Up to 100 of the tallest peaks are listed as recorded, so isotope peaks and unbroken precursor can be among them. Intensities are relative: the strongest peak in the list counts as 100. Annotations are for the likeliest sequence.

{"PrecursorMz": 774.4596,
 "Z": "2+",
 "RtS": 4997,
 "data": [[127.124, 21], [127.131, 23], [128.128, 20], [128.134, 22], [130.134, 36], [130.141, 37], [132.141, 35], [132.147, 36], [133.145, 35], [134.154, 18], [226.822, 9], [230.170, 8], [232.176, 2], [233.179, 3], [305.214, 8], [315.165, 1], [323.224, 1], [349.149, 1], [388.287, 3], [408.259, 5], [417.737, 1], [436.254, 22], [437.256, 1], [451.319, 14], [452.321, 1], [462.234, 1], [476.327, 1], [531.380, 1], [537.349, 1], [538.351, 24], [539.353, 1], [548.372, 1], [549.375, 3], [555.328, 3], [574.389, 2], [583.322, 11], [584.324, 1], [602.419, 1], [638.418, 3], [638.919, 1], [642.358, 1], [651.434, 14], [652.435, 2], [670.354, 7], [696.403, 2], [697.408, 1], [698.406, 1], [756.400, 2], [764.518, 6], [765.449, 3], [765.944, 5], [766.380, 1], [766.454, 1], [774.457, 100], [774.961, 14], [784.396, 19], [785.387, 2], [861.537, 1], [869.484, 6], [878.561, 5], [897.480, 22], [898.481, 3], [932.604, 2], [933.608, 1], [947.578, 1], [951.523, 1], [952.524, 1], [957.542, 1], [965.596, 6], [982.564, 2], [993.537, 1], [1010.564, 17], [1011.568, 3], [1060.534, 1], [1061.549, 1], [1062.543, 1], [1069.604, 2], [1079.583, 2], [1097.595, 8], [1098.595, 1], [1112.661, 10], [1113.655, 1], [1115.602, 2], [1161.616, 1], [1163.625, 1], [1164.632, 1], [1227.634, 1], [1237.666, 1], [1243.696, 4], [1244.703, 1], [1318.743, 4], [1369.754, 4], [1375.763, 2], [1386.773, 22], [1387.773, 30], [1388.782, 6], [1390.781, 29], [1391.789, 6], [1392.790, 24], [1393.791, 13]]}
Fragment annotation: 451.319: y1 +K(tmtpro); 538.351: y2 +S; 651.434: y3 +L; 764.518: y4 +L; 878.561: y5 +N; 965.596: y6 +S; 1112.661: y7 +F; 436.254: b1 +(tmtpro)-M; 583.322: b2 +F; 670.354: b3 +S; 784.396: b4 +N; 897.480: b5 +L; 1010.564: b6 +L; 1097.595: b7 +S; 861.537: y5-NH3; 947.578: y6-H2O; 766.380: b4-H2O; 993.537: b6-NH3; 1079.583: b7-H2O; 408.259: a1; 555.328: a2; 642.358: a3; 756.400: a4; 869.484: a5; 982.564: a6; 1069.604: a7; 765.449: p-H2O^2+; 765.944: p-NH3^2+; 774.457: p^2+; 315.165: internal-SNL; 349.149: internal-FSN; 462.234: internal-FSNL; 305.214: tag ion; 127.124: reporter ion; 127.131: reporter ion; 128.128: reporter ion; 128.134: reporter ion; 130.134: reporter ion; 130.141: reporter ion; 132.141: reporter ion; 132.147: reporter ion; 133.145: reporter ion; 134.154: reporter ion; 437.256: b1 iso1; 452.321: y1 iso1; 539.353: y2 iso1; 584.324: b2 iso1; 652.435: y3 iso1; 774.961: p^2+ iso1; 898.481: b5 iso1; 1011.568: b6 iso1; 1098.595: b7 iso1; 1113.655: y7 iso1
Plausible peptides: {"(tmtpro)-MFSNLLSK(tmtpro)": 0.99}
Taxon: Bdellovibrio bacteriovorus

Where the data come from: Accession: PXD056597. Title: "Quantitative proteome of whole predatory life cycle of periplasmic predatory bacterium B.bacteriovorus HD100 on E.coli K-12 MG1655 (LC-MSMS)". Derived from Bdellovibrio bacteriovorus HD100. The sample: strain: HD100 and K-12 MG1655; material: cell pellet; genotype: wild type; medium: Ca/HEPES buffer. Cleaved with trypsin. Instrument = Orbitrap Fusion Lumos.